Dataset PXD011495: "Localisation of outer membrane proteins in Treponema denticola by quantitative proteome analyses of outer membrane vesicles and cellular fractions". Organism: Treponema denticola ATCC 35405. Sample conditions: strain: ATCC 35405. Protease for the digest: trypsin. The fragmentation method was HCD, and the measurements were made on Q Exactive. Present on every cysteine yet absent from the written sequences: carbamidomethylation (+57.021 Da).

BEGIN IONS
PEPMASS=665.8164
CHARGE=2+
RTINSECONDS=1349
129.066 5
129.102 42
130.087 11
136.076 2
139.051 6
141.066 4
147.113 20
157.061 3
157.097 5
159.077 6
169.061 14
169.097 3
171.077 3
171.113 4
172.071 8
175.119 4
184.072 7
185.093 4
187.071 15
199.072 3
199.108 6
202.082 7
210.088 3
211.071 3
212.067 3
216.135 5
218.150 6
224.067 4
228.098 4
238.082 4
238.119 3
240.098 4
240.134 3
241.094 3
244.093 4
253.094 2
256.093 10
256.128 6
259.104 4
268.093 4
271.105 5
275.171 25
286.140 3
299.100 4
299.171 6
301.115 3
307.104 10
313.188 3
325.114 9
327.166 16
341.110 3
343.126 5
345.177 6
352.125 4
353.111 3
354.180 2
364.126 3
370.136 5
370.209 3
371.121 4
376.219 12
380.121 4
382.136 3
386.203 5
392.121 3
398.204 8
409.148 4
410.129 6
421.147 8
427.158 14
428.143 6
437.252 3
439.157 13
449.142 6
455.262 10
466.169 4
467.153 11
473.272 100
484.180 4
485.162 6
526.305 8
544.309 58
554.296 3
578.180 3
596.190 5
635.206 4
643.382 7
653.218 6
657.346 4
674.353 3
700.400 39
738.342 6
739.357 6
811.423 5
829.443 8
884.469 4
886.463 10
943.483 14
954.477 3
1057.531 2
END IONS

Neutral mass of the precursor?
Neutral mass = 2 × (m/z − 1.00728) = 1329.618 Da.

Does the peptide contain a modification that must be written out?
No, none to report.

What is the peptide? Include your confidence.
EGSNGGEGVAPTGAK
Probability: 99%

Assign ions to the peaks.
{"129.066": "int. GA", "129.102": "y1-H2O", "130.087": "y1-NH3", "147.113": "y1", "157.097": "int. GV", "159.077": "a2", "169.061": "b2-H2O", "169.097": "int. AP", "171.113": "int. VA", "172.071": "int. NG", "184.072": "int. SN-H2O", "187.071": "b2", "199.108": "int. PT", "202.082": "int. SN", "218.150": "y2", "238.119": "int. PTG-H2O", "241.094": "int. GSN-H2O", "244.093": "int. GGE", "256.093": "b3-H2O", "256.128": "int. PTG", "259.104": "int. GSN", "275.171": "y3", "286.140": "int. EGV", "301.115": "int. GGEG", "313.188": "y7-H2O++", "327.166": "int. APTG", "370.136": "b4-H2O", "371.121": "b4-NH3", "376.219": "y4", "427.158": "b5-H2O", "428.143": "b5-NH3", "455.262": "y5-H2O", "473.272": "y5", "484.180": "b6-H2O", "485.162": "b6-NH3", "544.309": "y6", "643.382": "y7", "700.400": "y8", "829.443": "y9", "886.463": "y10", "943.483": "y11", "1057.531": "y12"}